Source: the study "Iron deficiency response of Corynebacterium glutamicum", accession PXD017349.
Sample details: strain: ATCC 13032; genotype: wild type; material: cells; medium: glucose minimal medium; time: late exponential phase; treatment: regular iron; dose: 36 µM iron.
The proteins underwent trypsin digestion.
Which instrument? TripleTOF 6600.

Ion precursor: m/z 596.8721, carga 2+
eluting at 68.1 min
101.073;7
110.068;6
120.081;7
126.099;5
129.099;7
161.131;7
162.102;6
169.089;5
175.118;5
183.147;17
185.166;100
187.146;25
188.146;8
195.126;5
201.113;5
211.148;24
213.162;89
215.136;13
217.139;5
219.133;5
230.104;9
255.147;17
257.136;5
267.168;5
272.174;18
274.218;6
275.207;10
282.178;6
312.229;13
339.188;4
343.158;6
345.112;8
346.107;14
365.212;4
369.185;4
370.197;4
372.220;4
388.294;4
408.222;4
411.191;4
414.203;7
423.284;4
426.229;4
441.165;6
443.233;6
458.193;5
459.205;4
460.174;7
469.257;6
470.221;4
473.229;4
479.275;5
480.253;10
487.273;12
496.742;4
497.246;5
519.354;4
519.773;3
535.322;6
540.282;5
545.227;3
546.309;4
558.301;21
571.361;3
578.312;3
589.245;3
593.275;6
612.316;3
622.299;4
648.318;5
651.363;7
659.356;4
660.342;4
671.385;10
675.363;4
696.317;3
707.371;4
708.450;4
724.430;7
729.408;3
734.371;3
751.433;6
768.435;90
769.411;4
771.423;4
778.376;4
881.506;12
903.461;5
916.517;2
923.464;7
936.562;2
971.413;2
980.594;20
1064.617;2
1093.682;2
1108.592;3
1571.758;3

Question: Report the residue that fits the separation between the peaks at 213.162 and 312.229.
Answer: Here the gap is 99.067, a match for valine (V) with its residue mass of 99.068.

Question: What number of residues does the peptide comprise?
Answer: It has 11 residues.

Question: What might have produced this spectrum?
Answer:
#1 VIVLPLATNPR, 99%

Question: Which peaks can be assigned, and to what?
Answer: 175.118 -> y1, 185.166 -> a2, 213.162 -> b2, 255.147 -> y2-17, 272.174 -> y2, 312.229 -> b3, 369.185 -> y3-17, 469.257 -> y4-18, 540.282 -> y5-18, 558.301 -> y5, 671.385 -> y6, 768.435 -> y7, 881.506 -> y8, 980.594 -> y9, 1093.682 -> y10

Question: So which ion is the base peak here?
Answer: The peak at m/z 185.166 is a2: the first 2 residues (VI), charge 1+, minus CO.

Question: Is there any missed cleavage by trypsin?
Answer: It has none.